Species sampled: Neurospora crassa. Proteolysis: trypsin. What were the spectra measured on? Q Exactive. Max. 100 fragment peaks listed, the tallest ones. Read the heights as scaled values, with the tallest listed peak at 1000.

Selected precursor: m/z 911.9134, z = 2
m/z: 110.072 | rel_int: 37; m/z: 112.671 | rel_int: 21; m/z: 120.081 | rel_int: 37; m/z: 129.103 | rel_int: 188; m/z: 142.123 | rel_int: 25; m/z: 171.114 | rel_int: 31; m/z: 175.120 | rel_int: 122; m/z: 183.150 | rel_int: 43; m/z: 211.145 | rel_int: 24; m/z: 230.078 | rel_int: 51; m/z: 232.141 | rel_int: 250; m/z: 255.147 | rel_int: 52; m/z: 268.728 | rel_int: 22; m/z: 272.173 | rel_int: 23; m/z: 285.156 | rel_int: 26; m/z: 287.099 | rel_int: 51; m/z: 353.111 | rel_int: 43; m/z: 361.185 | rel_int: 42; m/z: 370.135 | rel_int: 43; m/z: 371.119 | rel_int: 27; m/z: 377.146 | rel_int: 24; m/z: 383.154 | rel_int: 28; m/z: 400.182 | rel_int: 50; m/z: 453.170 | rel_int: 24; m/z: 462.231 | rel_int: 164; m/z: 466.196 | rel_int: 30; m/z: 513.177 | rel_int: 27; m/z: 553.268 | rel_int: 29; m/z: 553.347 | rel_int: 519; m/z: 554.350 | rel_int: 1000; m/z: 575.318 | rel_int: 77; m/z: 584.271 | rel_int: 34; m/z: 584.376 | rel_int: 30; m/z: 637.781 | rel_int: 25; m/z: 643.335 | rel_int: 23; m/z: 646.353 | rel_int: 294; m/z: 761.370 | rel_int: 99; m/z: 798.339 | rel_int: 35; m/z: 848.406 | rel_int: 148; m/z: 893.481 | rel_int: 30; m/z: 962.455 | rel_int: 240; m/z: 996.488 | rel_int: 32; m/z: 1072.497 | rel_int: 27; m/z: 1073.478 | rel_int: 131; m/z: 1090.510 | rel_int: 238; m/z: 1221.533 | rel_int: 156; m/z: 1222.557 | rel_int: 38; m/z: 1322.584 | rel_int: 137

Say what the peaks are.
171.114 (b2+), 175.120 (y1+), 230.078 (int ND), 232.141 (y2+), 285.156 (b3+), 287.099 (int GND), 361.185 (y3+), 383.154 (b4-NH3+), 400.182 (b4+), 462.231 (y4+), 575.318 (y5+), 584.271 (b6-H2O+), 646.353 (y6+), 761.370 (y7+), 848.406 (y8+), 962.455 (y9+), 1072.497 (y10-H2O+), 1073.478 (y10-NH3+), 1090.510 (y10+), 1221.533 (y11+), 1322.584 (y12+)

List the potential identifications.
IGNDTTMQNSDALTEGR, 99%

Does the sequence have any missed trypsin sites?
Missed cleavages: none.

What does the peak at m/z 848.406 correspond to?
That peak, m/z 848.406, is y8+: the last 8 residues (SDALTEGR), charge 1+.

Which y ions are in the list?
y1, y2, y3, y4, y5, y6, y7, y8, y9, y10, y11 and y12.